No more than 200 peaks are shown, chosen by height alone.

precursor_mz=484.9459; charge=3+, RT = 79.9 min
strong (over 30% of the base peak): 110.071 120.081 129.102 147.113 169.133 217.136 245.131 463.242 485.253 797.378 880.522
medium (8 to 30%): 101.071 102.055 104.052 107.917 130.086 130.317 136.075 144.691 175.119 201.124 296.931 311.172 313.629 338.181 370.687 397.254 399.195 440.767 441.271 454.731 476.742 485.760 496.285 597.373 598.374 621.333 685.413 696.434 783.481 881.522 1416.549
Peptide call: LMISQPSVSLHIK
P(correct): 0.99
Molecular formula: C65H113N17O18S
Calculated mass: 1451.8170 Da
Precursor error: -0.8 ppm
Bonds covered: 7 of 12
Fragment assignments: 101.071 immonium Q, 104.052 immonium M, 110.071 immonium H, 129.102 y1-H2O, 130.086 y1-NH3, 147.113 y1, 201.124 internal IS, 217.136 a2, 245.131 b2, 338.181 internal SLH, 397.254 y3, 440.767 y8(2+), 441.271 y8(2+) 13C, 496.285 y9-NH3(2+), 597.373 y5, 598.374 y5 13C, 621.333 internal PSVSLH, 696.434 y6, 783.481 y7, 880.522 y8, 881.522 y8 13C

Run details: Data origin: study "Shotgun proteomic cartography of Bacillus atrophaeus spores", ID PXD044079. Source organism: Bacillus atrophaeus ATCC 9372. Sample details: strain: ATCC 9372; material: spores; extract: SDS-PAGE single band, trypsin digest. Digestion enzyme: trypsin. Instrument for these spectra: Q Exactive HF.